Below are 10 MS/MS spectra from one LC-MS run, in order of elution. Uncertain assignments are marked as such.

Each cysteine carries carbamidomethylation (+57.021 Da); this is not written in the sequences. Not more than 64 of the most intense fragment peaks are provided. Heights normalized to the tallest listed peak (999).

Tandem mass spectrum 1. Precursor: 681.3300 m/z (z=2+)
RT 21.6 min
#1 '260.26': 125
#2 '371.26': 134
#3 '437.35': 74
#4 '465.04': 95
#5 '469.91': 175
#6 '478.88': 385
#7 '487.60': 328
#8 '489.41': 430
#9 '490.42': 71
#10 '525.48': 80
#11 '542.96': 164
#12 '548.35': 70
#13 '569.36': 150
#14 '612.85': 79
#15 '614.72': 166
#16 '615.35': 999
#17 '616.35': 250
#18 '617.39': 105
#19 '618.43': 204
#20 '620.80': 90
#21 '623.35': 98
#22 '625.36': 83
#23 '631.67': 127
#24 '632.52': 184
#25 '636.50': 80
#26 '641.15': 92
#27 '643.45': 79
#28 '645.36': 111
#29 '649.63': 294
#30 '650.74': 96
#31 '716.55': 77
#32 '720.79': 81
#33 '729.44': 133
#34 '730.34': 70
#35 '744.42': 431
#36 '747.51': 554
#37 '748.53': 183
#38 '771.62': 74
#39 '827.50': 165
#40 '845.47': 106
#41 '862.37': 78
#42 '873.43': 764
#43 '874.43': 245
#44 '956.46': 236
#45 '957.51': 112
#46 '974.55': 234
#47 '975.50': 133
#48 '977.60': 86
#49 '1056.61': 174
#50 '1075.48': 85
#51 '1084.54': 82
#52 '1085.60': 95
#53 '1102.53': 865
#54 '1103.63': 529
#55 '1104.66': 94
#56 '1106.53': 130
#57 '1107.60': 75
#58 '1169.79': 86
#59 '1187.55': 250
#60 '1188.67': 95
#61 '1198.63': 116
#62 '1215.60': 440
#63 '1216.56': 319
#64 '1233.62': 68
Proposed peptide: VRES(+27.99)DEETQIK (confidence 90%)
Matched peaks: y2 (260.26), y4 (489.41), y5 (618.43), y6 (747.51), y7 (862.37), y8 (977.60), y9 (1106.53), b5 (615.35), b6 (744.42), b7 (873.43), b7 2+ (437.35), b8 (974.55), b9 (1102.53), b10 (1215.60), y3-NH3 (371.26), y6-H2O (729.44), b8-H2O (956.46), b9-H2O (1084.54), b9-NH3 (1085.60), b10-NH3 (1198.63), y7-NH3 or a7 (845.47), y4 isotope (490.42), b5 isotope (616.35), y6 isotope (748.53), b7 isotope (874.43), b8-H2O isotope (957.51), b8 isotope (975.50), b9 isotope (1103.63), y9 isotope (1107.60), b10 isotope (1216.56)

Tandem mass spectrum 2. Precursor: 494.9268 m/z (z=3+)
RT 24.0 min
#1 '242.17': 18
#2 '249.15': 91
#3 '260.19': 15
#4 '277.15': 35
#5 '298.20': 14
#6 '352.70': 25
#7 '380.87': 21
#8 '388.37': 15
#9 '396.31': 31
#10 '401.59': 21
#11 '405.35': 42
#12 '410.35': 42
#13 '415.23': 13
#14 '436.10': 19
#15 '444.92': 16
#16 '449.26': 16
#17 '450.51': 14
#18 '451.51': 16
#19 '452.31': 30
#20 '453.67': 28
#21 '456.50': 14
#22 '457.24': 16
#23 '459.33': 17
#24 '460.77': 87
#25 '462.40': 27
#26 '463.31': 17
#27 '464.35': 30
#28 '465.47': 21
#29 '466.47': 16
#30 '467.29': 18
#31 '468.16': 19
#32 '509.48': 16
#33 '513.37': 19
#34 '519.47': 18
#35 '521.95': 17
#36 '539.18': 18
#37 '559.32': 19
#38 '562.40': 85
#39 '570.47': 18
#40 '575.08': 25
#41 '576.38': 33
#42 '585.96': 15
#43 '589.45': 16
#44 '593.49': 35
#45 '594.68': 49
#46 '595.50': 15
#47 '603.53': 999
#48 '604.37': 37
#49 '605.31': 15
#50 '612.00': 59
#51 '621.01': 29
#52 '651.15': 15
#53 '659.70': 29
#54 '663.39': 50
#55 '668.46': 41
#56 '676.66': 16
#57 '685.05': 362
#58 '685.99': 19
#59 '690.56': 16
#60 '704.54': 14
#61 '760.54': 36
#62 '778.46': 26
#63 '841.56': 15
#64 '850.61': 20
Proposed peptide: IYGNQDTSSQLKK selected as M+1 (confidence 85%)
Matched peaks: y7 2+ (396.31), y10 2+ (575.08), y12 2+ (685.05), b2 (277.15), b5 (576.38), b12 2+ (668.46), a2 (249.15), y5 or y11 2+ (603.53)

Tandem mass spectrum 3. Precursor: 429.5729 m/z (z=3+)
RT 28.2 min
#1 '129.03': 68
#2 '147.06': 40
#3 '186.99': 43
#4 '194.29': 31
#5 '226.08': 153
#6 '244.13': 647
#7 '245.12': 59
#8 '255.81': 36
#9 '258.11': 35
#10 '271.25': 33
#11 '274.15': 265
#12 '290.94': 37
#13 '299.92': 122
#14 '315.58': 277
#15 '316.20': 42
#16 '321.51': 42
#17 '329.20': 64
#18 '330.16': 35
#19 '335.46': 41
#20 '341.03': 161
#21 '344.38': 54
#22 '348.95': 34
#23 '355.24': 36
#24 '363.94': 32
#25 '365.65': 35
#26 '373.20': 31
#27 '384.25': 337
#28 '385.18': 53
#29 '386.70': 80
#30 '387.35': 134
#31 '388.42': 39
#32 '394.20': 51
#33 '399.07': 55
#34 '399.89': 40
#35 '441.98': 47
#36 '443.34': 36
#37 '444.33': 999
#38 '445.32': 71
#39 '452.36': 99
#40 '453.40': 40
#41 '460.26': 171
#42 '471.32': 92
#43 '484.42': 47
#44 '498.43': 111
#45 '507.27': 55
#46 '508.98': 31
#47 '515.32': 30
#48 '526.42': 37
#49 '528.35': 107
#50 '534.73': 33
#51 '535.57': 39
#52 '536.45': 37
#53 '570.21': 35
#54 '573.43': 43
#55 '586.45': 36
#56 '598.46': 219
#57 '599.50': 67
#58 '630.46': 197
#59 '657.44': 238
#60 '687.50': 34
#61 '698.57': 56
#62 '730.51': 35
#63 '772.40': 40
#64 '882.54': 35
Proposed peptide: KAAISGEN(+0.98)AGLVR (confidence 99%)
Matched peaks: y2 (274.15), y3 (387.35), y4 (444.33), y5 (515.32), y6 (630.46), y6 2+ (315.58), y9 2+ (452.36), y10 2+ (508.98), b3 (271.25), b4 (384.25), b5 (471.32), b6 (528.35), b7 (657.44), b7 2+ (329.20), b8 (772.40), b8 2+ (386.70), b11 2+ (507.27), b11-H2O 2+ or y5-NH3 (498.43), b4 isotope (385.18), y3 isotope (388.42), y4 isotope (445.32)

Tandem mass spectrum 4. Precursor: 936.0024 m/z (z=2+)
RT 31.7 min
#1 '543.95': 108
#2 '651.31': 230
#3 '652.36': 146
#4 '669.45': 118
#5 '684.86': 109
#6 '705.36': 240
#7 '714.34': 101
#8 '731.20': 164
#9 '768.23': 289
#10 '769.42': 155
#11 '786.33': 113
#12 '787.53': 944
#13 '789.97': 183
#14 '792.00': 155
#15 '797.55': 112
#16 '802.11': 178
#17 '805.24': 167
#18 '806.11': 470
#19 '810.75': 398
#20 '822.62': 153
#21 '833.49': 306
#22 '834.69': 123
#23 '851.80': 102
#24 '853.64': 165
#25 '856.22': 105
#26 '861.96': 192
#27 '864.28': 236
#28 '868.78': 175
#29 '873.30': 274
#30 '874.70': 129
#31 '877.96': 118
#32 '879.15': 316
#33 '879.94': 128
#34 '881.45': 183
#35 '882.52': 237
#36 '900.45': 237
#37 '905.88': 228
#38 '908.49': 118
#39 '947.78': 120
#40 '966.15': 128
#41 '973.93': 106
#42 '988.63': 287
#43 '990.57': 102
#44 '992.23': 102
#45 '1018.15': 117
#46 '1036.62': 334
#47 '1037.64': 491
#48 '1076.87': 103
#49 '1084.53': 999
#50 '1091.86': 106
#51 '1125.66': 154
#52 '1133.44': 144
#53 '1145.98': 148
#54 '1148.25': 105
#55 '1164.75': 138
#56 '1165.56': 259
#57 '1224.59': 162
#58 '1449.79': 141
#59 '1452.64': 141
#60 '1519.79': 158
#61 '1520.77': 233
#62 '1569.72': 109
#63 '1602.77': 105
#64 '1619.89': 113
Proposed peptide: LHVAGN(+0.98)LKGAYQNNEIK selected as M+1 (confidence 15%); or LHVAGNLKGAYQN(+0.98)NEIK selected as M+1 (confidence 10%); or LHVAGNLKGAYQNN(+0.98)EIK selected as M+1 (confidence 10%); or LHVAGNLKGAYQ(+0.98)NNEIK selected as M+1 (confidence 5%)
Matched peaks for the first candidate: y7 (908.49), y9 (1036.62), y10 (1164.75), y13 (1449.79), y14 (1520.77), y15 (1619.89), y15 2+ (810.75), y16 2+ (879.15), b11 (1125.66), b15 2+ (806.11), y15-NH3 (1602.77)

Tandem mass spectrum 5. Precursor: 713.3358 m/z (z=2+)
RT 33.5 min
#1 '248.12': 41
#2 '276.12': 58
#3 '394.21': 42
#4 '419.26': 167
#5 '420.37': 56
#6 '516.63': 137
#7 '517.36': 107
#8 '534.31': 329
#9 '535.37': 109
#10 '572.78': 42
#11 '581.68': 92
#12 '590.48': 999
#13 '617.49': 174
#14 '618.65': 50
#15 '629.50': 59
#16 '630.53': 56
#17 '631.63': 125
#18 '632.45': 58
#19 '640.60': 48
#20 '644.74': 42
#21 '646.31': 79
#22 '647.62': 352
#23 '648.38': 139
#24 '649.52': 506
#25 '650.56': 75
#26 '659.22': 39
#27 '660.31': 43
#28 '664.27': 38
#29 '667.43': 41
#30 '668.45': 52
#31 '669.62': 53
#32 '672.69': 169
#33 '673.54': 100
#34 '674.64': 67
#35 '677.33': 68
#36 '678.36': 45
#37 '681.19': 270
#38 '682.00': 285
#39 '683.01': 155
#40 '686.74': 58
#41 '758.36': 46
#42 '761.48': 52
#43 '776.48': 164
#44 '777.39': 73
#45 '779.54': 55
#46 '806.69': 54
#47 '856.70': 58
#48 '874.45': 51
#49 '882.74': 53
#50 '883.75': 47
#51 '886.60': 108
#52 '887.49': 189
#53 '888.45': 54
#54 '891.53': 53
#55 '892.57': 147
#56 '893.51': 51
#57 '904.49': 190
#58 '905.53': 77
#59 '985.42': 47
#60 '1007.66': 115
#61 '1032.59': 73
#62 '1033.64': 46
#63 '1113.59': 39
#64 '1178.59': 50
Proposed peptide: MN(+0.98)FKQELN(+0.98)GNTK (confidence 95%); or MN(+0.98)FKQELNGN(+0.98)TK (confidence 5%)
Too few site-determining ions to place the modification firmly.
Matched peaks for the first candidate: y2 (248.12), y4 (419.26), y5 (534.31), y6 (647.62), y7 (776.48), y8 (904.49), y9 (1032.59), y10 2+ (590.48), b3 (394.21), b6 (779.54), b7 (892.57), b8 (1007.66), b10 (1178.59), y6-H2O (629.50), y7-H2O (758.36), y8-H2O (886.60), y8-NH3 (887.49), b6-H2O (761.48), b7-H2O (874.45), y4 isotope (420.37), y5 isotope (535.37), y7 isotope (777.39), y8-NH3 isotope (888.45), b7 isotope (893.51), y8 isotope (905.53), y9 isotope (1033.64)

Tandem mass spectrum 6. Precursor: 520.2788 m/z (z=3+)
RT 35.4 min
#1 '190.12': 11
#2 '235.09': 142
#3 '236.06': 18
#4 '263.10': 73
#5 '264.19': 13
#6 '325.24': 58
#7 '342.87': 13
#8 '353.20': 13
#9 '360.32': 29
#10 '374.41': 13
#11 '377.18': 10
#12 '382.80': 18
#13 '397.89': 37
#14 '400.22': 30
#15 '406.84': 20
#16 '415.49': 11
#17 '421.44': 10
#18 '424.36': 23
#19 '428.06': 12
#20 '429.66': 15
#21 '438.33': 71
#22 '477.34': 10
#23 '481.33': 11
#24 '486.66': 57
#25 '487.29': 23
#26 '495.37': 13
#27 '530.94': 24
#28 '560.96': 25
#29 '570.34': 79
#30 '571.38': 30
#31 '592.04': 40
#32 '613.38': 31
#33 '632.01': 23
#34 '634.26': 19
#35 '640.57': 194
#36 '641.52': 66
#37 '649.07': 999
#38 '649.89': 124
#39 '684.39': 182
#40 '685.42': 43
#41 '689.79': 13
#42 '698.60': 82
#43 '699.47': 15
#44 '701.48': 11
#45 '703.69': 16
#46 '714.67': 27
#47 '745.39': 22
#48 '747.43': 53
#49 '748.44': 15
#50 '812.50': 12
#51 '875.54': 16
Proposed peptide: unidentified

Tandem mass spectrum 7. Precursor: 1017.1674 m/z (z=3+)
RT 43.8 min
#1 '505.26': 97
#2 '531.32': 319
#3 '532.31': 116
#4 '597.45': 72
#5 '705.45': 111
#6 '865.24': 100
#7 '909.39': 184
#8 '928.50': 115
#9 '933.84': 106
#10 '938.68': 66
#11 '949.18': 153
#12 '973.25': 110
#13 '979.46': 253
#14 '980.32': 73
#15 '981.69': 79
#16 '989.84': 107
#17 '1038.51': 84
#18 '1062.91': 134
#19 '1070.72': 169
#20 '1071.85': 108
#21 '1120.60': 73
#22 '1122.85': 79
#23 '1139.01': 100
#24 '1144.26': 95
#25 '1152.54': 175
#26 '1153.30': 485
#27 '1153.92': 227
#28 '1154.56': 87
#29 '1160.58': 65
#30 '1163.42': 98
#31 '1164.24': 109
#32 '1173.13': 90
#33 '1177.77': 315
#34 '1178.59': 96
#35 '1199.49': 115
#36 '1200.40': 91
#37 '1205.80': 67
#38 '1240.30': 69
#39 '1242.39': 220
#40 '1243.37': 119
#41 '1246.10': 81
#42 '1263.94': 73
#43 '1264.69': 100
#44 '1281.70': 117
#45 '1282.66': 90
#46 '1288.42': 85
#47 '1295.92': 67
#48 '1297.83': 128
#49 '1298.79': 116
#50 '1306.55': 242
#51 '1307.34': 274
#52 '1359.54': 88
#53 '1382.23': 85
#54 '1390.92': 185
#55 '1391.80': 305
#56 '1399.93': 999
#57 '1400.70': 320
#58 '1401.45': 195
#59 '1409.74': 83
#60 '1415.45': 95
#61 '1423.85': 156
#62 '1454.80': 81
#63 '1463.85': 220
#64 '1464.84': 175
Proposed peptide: IHWESASLLRSEETKENEGFTVTAEGK selected as M+1 (confidence 75%)
Matched peaks: y5 (505.26), y9 (909.39), y10 (1038.51), y11 (1152.54), y12 (1281.70), y17 2+ (928.50), y19 2+ (1062.91), y23 2+ (1242.39), y24 2+ (1306.55), y25 2+ (1399.93), y26 3+ (979.46), b10 2+ (597.45), b18 2+ (1070.72), b12-H2O (1391.80), y7 or y13 2+ (705.45), b16 2+ or b25 3+ (949.18), y21 2+ or b20-H2O 2+ (1163.42), b12 or y13 (1409.74), y12 isotope (1282.66)

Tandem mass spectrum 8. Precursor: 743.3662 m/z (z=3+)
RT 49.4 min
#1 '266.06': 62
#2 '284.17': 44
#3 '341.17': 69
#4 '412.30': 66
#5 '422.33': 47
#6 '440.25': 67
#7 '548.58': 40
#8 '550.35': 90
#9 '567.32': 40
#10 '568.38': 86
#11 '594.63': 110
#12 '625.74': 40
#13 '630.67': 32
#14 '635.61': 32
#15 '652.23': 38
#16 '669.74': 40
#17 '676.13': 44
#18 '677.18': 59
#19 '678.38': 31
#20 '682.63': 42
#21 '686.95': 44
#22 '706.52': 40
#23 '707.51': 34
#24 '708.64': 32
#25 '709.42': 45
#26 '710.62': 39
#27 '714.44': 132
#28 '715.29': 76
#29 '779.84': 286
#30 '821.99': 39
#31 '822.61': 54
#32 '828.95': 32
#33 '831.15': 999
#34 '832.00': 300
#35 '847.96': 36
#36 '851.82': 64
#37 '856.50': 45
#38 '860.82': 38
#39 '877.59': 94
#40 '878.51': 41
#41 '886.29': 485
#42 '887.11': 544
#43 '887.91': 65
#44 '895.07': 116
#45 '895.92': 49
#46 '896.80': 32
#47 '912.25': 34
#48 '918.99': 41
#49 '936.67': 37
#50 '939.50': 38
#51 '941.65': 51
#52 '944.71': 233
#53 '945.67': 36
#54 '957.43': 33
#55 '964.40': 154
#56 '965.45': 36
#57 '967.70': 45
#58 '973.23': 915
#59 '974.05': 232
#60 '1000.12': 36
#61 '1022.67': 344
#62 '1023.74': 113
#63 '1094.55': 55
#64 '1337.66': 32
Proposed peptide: SPVGVQPILNEHTFCVGMS(+27.99)K (confidence 85%)
Matched peaks: y6 (709.42), y7 (856.50), y8 (957.43), y9 (1094.55), y11 (1337.66), y14 2+ (831.15), y15 2+ (895.07), y16 2+ (944.71), y17 2+ (973.23), y18 2+ (1022.67), y19 3+ (714.44), b3 (284.17), b4 (341.17), b5 (440.25), b6 (568.38), b13 2+ (686.95), y8-H2O (939.50), b5-H2O (422.33), b6-H2O (550.35), y17-H2O 2+ or y17-NH3 2+ (964.40)

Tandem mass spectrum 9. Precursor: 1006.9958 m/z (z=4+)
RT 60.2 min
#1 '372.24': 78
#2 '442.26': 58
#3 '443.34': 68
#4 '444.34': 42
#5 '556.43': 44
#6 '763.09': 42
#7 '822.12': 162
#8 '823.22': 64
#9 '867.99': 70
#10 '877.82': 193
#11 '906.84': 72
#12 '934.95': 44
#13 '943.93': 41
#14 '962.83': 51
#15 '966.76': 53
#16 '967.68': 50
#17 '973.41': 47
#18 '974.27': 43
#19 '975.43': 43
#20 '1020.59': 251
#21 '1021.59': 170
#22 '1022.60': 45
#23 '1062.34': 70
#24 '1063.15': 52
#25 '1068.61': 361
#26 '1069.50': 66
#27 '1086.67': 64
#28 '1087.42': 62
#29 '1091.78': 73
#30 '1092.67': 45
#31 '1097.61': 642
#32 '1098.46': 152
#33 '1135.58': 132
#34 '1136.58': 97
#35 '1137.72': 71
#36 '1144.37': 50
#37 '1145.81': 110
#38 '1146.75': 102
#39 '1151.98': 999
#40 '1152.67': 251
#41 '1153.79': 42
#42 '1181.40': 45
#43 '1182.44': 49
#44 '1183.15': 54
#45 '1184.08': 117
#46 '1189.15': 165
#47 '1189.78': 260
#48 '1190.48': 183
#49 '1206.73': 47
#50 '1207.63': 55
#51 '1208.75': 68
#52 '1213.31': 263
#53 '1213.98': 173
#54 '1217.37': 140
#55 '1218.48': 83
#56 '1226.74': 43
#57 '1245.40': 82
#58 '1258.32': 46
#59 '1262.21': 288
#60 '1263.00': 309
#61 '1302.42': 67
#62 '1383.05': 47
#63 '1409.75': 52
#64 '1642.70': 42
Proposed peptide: QLFALYSGNDVTDISDDRFPKPPEIAN(+0.98)GYVEHLFR (confidence 40%)
Matched peaks: y8 (1020.59), y9 (1135.58), y10 (1206.73), y14 (1642.70), y14 2+ (822.12), y28 3+ (1068.61), y29 3+ (1097.61), y32 3+ (1213.31), y33 3+ (1262.21), b11 (1208.75), b3-NH3 (372.24), b4-H2O (442.26), b11-H2O (1190.48), b31 3+ or y30 3+ (1151.98), y8 isotope (1021.59), y9 isotope (1136.58)

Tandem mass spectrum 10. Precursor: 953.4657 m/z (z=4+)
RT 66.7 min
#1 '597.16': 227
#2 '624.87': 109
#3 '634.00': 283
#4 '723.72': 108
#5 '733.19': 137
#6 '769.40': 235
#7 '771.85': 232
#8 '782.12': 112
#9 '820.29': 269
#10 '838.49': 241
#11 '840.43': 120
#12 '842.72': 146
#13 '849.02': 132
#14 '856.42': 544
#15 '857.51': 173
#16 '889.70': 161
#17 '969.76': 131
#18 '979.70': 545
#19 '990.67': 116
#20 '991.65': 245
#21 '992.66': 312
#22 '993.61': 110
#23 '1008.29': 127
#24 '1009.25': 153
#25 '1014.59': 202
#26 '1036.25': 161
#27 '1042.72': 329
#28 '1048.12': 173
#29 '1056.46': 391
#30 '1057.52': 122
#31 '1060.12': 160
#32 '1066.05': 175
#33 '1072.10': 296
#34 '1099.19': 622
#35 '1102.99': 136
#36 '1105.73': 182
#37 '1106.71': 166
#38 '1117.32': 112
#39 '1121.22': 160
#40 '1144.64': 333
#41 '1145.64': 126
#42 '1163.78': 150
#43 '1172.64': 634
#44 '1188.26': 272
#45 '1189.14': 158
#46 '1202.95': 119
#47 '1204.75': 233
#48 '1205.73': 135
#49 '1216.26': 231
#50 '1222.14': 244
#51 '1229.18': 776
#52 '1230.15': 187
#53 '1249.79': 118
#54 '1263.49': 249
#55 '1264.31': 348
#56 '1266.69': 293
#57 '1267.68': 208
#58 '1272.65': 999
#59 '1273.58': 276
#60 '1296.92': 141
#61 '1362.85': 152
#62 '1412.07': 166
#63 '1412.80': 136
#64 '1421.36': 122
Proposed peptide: FATTFYQHLADSKNDNDN(+0.98)IFLSPLSISTAFAMTK selected as M+1 (confidence 45%); or FATTFYQHLADSKN(+0.98)DNDNIFLSPLSISTAFAMTK selected as M+1 (confidence 45%)
Matched peaks for the first candidate: y5 (597.16), y7 (769.40), y8 (856.42), y10 (1056.46), y12 (1266.69), y12 2+ (634.00), y19 2+ (1036.25), b18 2+ (1042.72), b19 2+ (1099.19), b20 2+ (1172.64), b21 2+ (1229.18), b22 2+ (1272.65), b25 2+ (1421.36), b31 3+ (1144.64), y8 isotope (857.51), y10 isotope (1057.52), y12 isotope (1267.68)

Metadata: Organism: Homo sapiens. Proteolysis: trypsin. Instrument: LTQ Orbitrap Velos (fragmentation by CID). Fragment masses are of low resolution, good to about 0.5 m/z.